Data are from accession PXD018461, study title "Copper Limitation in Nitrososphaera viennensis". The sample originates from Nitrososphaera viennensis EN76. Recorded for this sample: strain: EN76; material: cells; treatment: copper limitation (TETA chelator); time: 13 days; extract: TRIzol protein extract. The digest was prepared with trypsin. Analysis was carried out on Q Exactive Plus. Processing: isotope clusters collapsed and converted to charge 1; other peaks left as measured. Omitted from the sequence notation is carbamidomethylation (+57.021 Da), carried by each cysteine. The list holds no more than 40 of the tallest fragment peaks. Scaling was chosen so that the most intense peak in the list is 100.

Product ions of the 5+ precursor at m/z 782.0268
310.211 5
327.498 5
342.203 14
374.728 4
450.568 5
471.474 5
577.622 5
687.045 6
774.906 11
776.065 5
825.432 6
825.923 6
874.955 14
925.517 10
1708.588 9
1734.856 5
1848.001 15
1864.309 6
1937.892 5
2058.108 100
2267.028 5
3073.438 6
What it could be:
  ILDPIAIKEIDDNGLDIPLVVTNMTRPDSMTVIKR	60%
  something unlisted	40%
Marked peaks: 774.906 y(13)++, 825.432 y(14)++, 874.955 y(15)++, 1848.001 y(16), 2058.108 y(18), 342.203 b(3), 310.211 int(PLV)